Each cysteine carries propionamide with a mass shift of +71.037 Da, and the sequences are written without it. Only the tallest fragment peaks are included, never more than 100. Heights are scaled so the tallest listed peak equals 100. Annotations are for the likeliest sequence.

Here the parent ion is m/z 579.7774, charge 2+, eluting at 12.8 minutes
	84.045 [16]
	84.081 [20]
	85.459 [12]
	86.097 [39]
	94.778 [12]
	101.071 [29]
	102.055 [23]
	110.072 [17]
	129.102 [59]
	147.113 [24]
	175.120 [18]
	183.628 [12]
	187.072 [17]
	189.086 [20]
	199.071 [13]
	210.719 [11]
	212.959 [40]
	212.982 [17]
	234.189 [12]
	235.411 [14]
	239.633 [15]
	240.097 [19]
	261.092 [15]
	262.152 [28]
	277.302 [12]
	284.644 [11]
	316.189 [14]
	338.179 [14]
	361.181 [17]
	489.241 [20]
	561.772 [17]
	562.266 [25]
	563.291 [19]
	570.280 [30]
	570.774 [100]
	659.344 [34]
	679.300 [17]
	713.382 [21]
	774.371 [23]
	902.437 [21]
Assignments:
  175.120 y1 +R
  361.181 y3 +EG
  489.241 y4 +Q
  659.344 y6 +GL
  774.371 y7 +D
  902.437 y8 +Q
  240.097 b2-NH3
  101.071 a1
  570.774 parent-H2O++
  84.045 imm E-H2O
  86.097 imm L/I
  102.055 imm E
Best hit: QQQDGLQEGR (99%)
Modifications: none | Chemical formula: C45H75N17O19 | Calculated monoisotopic mass: 1157.5425 Da | Precursor error: -2.0 ppm | Intensity explained: 40% | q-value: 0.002 | Protein match: Golgi integral membrane protein 4 (GOLIM4, E1BAB5) | Protein's organism: Bos taurus | Residues whose order the peaks leave open: G5-L6, E8-G9

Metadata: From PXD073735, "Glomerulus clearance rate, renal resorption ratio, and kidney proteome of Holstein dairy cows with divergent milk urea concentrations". The sample originates from Bos taurus. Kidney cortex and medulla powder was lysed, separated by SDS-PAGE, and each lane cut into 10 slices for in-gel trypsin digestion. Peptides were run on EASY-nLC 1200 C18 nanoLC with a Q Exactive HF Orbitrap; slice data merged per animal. Sample conditions: strain: German Holstein; material: kidney cortex and medulla; medium: total mixed ration, 15% crude protein. Protein cleavage by trypsin. Instrument used: Q Exactive HF.